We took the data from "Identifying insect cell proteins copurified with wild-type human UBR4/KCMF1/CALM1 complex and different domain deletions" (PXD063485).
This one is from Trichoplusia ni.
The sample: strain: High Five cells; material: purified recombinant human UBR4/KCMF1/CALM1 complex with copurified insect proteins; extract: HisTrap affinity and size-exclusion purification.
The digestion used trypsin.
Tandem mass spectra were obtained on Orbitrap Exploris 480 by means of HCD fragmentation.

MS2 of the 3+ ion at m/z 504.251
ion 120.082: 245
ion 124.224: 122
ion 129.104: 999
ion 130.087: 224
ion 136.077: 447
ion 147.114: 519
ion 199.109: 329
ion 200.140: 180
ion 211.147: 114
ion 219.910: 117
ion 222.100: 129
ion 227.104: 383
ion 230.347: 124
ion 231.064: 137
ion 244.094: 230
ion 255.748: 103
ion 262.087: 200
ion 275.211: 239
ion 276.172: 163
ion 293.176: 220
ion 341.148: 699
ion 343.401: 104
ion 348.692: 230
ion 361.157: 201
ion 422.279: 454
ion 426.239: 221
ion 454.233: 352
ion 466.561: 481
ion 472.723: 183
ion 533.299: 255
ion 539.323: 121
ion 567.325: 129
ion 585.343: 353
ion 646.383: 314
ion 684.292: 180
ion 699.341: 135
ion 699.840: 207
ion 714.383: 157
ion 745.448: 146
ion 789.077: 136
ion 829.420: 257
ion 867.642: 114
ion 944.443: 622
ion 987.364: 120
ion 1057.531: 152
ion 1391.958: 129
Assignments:
120.082	immonium F
129.104	y1-H2O
130.087	y1-NH3
136.077	immonium Y
147.114	y1
199.109	int(PE-CO)
211.147	b2
227.104	int(PE)
231.064	int(N[Deamidated]D)
244.094	int(EN)
275.211	y2
276.172	int(FK)
293.176	y4 2+
341.148	int(PEN)
348.692	y5-H2O 2+
422.279	y3
426.239	a4
454.233	b4
466.561	y11 3+
472.723	y7 2+
539.323	a5
567.325	b5
585.343	y4
684.292	int(PENLN[Deamidated]D)
699.341	y11 2+
699.840	y11 2+ isotope
714.383	y5
829.420	y6
944.443	y7
1057.531	y8
Potential peptides:
* LPENLN[Deamidated]DEYFKK (prob. 0.99)
PTMs: deamidation on N6
Chemical formula: C69H103N15O23
Theoretical neutral mass: 1509.7351 Da
Intensity explained: 79%
Bonds covered: 10 of 11
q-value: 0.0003
Precursor neutral mass: 1509.731 Da
Stretches of unproven order: E3-N4